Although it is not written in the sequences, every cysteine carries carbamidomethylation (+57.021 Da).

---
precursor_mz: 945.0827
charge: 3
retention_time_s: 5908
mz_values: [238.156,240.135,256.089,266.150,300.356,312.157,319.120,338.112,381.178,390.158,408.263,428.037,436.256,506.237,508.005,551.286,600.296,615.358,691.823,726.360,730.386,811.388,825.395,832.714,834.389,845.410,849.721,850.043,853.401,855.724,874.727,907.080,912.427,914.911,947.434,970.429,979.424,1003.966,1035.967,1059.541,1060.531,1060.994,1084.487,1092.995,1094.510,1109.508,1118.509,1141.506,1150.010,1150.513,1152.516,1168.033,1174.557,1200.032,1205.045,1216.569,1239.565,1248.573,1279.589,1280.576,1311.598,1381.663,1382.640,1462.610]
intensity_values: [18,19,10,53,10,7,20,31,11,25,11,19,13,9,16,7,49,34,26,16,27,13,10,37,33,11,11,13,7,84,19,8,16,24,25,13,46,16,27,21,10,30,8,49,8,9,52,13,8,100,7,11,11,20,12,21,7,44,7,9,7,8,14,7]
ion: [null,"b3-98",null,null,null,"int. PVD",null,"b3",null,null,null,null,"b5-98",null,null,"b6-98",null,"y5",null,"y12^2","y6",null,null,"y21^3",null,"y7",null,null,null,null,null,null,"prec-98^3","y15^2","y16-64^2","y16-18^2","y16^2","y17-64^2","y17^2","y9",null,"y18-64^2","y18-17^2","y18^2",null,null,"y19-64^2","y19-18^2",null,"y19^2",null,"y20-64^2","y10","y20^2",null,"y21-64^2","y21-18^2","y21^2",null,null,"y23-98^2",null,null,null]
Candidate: LGS[Phospho]PVDNLEDM[Oxidation]DR[Label:13C(6)]DDLTDDSVFTR[Label:13C(6)] (99%)
Elemental formula: C100[13C]12H178N31O50PS
Calculated mass: 2832.2200 Da
Mass error: +2.2 ppm
Bond coverage: 13 of 23
Observed mass: 2832.226 Da
Order taken from the database: L1-S3, D10-D12, R13-D14, L16-T17, S20-R24

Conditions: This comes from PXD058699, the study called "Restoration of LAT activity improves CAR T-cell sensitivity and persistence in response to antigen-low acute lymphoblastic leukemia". Taxon: Homo sapiens. Digestion was done with trypsin. Note that the data were acquired on Q Exactive HF-X with HCD fragmentation.